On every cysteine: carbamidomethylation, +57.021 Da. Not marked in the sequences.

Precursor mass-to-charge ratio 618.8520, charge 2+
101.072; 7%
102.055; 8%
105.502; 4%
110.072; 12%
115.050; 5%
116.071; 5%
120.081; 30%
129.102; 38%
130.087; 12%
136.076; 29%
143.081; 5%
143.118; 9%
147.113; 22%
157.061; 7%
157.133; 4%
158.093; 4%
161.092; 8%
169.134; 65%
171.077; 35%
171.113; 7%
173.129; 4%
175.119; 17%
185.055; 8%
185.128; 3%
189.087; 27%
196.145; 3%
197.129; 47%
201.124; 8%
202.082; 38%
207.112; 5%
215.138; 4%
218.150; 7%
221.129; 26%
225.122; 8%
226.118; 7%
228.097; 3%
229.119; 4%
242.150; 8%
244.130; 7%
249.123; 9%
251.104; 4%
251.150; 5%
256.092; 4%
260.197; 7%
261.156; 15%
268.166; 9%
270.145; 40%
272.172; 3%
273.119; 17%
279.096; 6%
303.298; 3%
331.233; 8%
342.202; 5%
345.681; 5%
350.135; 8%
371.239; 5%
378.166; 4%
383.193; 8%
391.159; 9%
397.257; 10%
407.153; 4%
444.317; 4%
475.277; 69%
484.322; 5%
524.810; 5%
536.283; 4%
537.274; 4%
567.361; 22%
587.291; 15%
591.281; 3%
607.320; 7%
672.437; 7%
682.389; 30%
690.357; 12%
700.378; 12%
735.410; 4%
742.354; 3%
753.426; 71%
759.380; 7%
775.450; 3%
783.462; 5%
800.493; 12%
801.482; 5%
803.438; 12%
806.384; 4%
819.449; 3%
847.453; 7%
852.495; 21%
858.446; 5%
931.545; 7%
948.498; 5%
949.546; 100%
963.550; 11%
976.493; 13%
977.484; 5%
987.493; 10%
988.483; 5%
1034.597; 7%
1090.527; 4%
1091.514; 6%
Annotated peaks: y1 (147.113); y2 (260.197); y3 (397.257); y5 (567.361); y6 (682.389); y7 (753.426); y8 (852.495); y9 (949.546); y9^2 (475.277); y10^2 (524.810); b2 (189.087); y1-18 (129.102); y1-17 (130.087); y7-18 (735.410); y9-18 (931.545); b2-18 (171.077); b3-18 (270.145); a2 (161.092); int(PVA) (268.166); int(PVAD) (383.193); Imm-H (110.072)
Top candidate: STVPVADGLHLK
Est. probability: 0.99
Competing matches: n/a
Calculated monoisotopic mass: 1235.6874 Da; Share of listed intensity explained: 44%; Cleavages seen: 9 of 11; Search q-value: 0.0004; Source protein: N(G),N(G)-dimethylarginine dimethylaminohydrolase 1 (DDAH1, O94760); Specificity: one end was not made by the enzyme

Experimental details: The sample analysed here came from Homo sapiens. The sample: material: brain tissue; clinical group: control. The protease here was trypsin. Mass spectrometer Q Exactive HF, fragmentation HCD.